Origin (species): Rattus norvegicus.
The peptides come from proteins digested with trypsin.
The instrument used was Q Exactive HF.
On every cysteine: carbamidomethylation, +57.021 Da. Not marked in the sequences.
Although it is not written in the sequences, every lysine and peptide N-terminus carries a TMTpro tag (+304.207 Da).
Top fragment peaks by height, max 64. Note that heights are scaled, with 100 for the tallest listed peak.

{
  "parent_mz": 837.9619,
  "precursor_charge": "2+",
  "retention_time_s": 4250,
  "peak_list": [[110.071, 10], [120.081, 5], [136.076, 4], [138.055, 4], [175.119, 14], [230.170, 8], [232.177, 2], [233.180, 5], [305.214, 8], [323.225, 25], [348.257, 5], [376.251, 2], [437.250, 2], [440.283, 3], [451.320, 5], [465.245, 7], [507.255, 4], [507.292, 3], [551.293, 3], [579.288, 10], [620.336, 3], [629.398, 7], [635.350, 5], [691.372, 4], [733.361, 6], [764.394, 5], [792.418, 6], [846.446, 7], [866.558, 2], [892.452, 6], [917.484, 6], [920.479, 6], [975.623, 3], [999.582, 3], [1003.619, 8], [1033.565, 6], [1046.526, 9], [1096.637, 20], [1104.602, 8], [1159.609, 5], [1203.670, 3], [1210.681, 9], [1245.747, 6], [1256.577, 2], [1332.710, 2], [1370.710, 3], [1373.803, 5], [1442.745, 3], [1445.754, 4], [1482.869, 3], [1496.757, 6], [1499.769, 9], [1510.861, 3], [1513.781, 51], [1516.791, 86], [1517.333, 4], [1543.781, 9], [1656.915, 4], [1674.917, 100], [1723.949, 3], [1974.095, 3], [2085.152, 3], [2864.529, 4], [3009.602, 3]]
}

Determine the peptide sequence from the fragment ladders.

The neutral mass of the precursor (m/z 837.9619, 2+) is 1673.909 Da.

For the y series, read from the C-terminus and start from water plus a proton (19.018):
y1 175.119: +156.101 = R
y? 629.398: +454.279 = a gap of unknown composition
y? 999.582: +370.184 = a gap of unknown composition
y? 1096.637: +97.055 = P
y? 1210.681: +114.044 = N
Intact peptide (MH+) less the final y ion: 464.24 = C(+57.02) with the terminal +304.21

Starting from a proton (1.007), the b series reads from the N-terminus:
b1 465.245: +464.238 = C(+57.02) with the terminal +304.21
b2 579.288: +114.043 = N
b4 733.361: +154.073 = possibly G + P (order not shown)
b5 846.446: +113.085 = L/I
b6 917.484: +71.038 = A
b7 1046.526: +129.042 = E
b8 1159.609: +113.083 = L/I

Joining the ladders at b 733.361 and y 999.582: 57.02 = G
Joining the ladders at b 1159.609 and y 175.119: 341.20 = a gap of unknown composition

These singly charged ions give only part of the sequence: CNPGLAEL(341.20 Da)R. Mass does not tell L from I, so L stands for either.

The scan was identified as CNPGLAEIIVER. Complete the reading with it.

- IVE: calculated 341.195, observed 341.20
The peptide's calculated mass is 1673.910 Da.

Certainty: 0.99
Annotation: 1674.917 = precursor; 1096.637 = y10; 175.119 = y1; 579.288 = b2; 1046.526 = b7; 1210.681 = y11; 305.214 = intact tag; 846.446 = b5; 465.245 = b1; 629.398 = y5; 917.484 = b6; 733.361 = b4; 1159.609 = b8; 999.582 = y9; 551.293 = a2; 437.250 = a1